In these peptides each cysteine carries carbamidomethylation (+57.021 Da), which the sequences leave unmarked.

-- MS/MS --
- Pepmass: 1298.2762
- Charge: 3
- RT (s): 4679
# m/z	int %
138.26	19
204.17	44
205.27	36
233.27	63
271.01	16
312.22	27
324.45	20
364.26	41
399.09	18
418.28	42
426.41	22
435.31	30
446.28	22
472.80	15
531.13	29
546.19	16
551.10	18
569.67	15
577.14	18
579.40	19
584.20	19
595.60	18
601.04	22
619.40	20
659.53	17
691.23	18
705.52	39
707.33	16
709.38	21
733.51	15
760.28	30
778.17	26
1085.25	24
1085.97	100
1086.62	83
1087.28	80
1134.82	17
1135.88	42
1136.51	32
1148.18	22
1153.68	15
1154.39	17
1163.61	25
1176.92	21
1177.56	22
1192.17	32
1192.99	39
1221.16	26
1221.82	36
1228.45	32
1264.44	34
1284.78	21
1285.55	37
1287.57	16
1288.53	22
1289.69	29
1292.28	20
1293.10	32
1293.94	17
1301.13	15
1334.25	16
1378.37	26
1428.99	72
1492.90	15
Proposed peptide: TMMACGGSIQTSVNALVPDVLGHCQVFEETQIGGER via the M+1 peak
Est. probability: 60%
Alternative assignments: TMMACGGSIQTSVN(deam)ALVPDVLGHCQVFEETQIGGER (15%); TMMACGGSIQTSVNALVPDVLGHCQ(deam)VFEETQIGGER (10%)
Protein match: T-complex protein 1 subunit eta (Cct7, P80313)
Residues: 322-357
Explained peaks (top candidate): {"b(2)": 233.27, "b(3)": 364.26, "y(4)": 418.28, "b(4)": 435.31, "y(5)": 531.13, "b(5)-H2O": 577.14, "y(6)": 659.53, "b(7)-H2O": 691.23, "b(7)": 709.38, "y(7)": 760.28, "y(19)++": 1085.97, "y(20)++": 1135.88, "y(32)+++": 1153.68, "y(21)++": 1192.17, "y(11) or y(35)+++": 1264.44, "y(23)++": 1284.78, "precursor-H2O+++": 1292.28, "y(24)++": 1334.25}

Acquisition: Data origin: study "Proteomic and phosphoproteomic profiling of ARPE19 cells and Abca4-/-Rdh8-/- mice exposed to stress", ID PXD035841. Organisms in this study: Homo sapiens and Mus musculus. Retinas lysed in urea buffer, FASP trypsin digestion, C18 desalting; TiO2 phosphopeptide enrichment for phospho runs. Nano-LC on 50 cm PepMap C18, Orbitrap Fusion Lumos, data-dependent stepped HCD, label-free quantification. Sample details: genotype: Abca4-/-Rdh8-/- double knockout; material: retina. Digestion: trypsin. The instrument was Orbitrap Fusion Lumos, and the fragmentation method was HCD. MS2 resolution: low (0.5 m/z tolerance).